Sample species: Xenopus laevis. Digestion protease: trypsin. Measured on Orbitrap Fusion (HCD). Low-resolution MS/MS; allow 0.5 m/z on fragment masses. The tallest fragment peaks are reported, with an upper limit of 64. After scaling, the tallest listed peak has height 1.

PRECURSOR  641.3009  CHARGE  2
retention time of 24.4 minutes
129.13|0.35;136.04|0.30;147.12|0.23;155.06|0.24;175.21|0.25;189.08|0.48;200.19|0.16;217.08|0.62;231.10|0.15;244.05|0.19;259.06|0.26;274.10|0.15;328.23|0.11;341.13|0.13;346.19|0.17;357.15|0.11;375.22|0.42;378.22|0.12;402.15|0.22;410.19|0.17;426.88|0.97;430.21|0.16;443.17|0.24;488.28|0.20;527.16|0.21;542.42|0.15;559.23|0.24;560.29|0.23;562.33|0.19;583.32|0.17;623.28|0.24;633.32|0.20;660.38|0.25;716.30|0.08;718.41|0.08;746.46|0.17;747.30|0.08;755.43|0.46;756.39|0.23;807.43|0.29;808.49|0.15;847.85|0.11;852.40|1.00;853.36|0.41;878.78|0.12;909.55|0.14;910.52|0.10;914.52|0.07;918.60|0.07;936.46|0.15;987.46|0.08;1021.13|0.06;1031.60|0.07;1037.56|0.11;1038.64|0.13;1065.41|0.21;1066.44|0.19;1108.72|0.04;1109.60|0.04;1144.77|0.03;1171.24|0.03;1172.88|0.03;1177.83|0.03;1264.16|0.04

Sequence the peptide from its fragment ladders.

Taking the precursor at m/z 641.3009 with its charge of 2+, we get a neutral mass of 1280.587 Da.

y series, C-terminal residue first, counted from water plus a proton (19.018):
y1 147.12: +128.10 = K/Q
y3 375.22: +228.10 = a gap that could be D + L/I, or E + V, or M + P, or N + N
y4 488.28: +113.06 = L/I
y5 559.23: +70.95 = A
y6 660.38: +101.15 = T
y7 807.43: +147.05 = F
y8 936.46: +129.03 = E
y9 1065.41: +128.95 = E
Between the last y ion and the whole peptide (MH+): 216.18 = a gap that could be C + L/I, or D + T, or E + S

Beginning at a proton (1.007), read the b ions from the N-terminus:
b2 217.08: +216.07 = a gap that could be C + L/I, or D + T, or E + S
b3 346.19: +129.11 = E

That gives {216.07}EEFTAL{228.10}(K/Q); these steps do not settle the rest. Mass does not tell L from I, so L stands for either.

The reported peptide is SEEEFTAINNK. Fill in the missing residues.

- SE: calculated 216.075, observed 216.07
- NN: calculated 228.086, observed 228.10
Peptide mass: 1280.588 Da (calculated).

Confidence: very strong, 99%
Peak identities: {"217.08": "b2", "189.08": "a2", "375.22": "y3", "129.13": "y1-H2O", "807.43": "y7", "660.38": "y6", "559.23": "y5", "147.12": "y1", "1065.41": "y9", "488.28": "y4", "244.05": "y2-NH3", "346.19": "b3", "936.46": "y8", "808.49": "y7 iso1", "328.23": "b3-H2O", "357.15": "y3-H2O", "918.60": "y8-H2O"}